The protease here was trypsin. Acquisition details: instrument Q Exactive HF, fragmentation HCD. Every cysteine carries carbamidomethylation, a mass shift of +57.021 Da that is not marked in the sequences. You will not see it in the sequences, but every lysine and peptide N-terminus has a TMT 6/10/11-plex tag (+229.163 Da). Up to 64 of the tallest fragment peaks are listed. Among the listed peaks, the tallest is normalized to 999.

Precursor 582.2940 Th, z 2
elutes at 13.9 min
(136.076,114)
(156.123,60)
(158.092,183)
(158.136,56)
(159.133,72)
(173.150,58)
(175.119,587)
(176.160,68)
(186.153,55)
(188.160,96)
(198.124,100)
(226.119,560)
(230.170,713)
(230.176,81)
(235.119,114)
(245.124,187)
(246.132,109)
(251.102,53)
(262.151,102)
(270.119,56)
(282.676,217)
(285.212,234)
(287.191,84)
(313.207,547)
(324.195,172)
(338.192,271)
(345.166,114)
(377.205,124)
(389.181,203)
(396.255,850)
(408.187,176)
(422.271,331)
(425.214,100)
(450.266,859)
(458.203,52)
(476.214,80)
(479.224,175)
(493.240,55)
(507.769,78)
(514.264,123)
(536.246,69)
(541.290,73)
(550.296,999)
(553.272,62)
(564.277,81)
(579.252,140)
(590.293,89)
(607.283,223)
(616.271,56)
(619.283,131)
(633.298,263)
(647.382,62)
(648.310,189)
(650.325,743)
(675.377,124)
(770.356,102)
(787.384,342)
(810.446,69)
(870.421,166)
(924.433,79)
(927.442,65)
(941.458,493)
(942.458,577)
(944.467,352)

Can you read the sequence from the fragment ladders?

Charge 2+ and m/z 582.2940 put the neutral mass of the precursor at 1162.573 Da.

Stepping through the y ions from the C-terminus, beginning from water plus a proton (19.018):
y1 175.119: +156.101 = R
y2 262.151: +87.032 = S
y3 425.214: +163.063 = Y
y4 553.272: +128.058 = Q
y5 650.325: +97.053 = P
y6 787.384: +137.059 = H
Interval from the last y ion to the full peptide (MH+): 376.20 = M(+15.99) with the terminal +229.16

b ladder (N-terminus first), start = proton (1.007):
b1 377.205: +376.198 = M(+15.99) with the terminal +229.16
b2 514.264: +137.059 = H

The spectrum is assigned to M[Oxidation]HPQYSR, calculated mass 1162.576 Da.

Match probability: 99%
Ion assignments: 175.12 (y(1)+), 262.15 (y(2)+), 425.21 (y(3)+), 553.27 (y(4)+), 650.33 (y(5)+), 787.38 (y(6)+), 377.21 (b(1)+), 514.26 (b(2)+), 158.09 (y(1)-NH3+), 245.12 (y(2)-NH3+), 408.19 (y(3)-NH3+), 536.25 (y(4)-NH3+), 633.30 (y(5)-NH3+), 770.36 (y(6)-NH3+), 450.27 (b(2)-CH4SO+), 675.38 (b(4)-CH4SO+), 550.30 (p-CH4SO++), 389.18 (int(PQY)), 476.21 (int(PQYS)), 136.08 (imm(Y)), 230.17 (whole tag)